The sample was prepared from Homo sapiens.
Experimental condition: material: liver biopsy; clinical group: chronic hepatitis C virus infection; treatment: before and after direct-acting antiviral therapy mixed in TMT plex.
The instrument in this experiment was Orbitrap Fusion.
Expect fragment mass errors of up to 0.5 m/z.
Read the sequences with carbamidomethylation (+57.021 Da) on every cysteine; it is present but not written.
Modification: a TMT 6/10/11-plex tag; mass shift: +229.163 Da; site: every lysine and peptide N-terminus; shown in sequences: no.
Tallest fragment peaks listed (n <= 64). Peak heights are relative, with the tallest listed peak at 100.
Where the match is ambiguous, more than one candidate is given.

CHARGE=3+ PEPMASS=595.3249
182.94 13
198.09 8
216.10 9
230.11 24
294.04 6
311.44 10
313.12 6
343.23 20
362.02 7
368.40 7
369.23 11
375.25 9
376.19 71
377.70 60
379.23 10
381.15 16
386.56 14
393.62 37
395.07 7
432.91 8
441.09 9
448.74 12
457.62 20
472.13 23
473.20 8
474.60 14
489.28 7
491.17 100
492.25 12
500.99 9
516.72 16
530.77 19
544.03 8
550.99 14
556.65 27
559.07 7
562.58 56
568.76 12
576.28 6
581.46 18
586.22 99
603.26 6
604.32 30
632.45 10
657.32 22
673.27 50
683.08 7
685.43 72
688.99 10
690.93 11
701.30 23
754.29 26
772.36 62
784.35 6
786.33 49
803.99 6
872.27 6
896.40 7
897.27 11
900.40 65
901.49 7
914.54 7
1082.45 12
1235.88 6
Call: LENVSQLS(ph)LDK
Posterior probability: 0.99
Modifications: phosphorylation on S8
Theoretical neutral mass: 1782.9534 Da
Precursor mass error: -0.3 ppm
Explained intensity: 65%
Source protein: Poly(ADP-ribose) glycohydrolase (PARG, Q86W56)
Measured neutral mass: 1782.953 Da
Order not fixed by the main ion series: L7-S8
Identified fragments: 343.23: b1 | 376.19: y1 | 377.70: b5-H2O++ | 386.56: b5++ or y4++ | 393.62: y5-H3PO4++ | 457.62: y6-H3PO4++ | 472.13: b2 | 491.17: y2 | 492.25: y2 isotope | 550.99: y8-H3PO4++ | 562.58: prec-H3PO4+++ | 586.22: b3 | 604.32: y3 | 657.32: a4 or y9++ | 673.27: y4-H3PO4 | 685.43: b4 | 754.29: y4-NH3 | 772.36: b5 | 900.40: b6 | 901.49: b6 isotope | 914.54: y6-H3PO4 | 1082.45: y7-NH3 or b8-H3PO4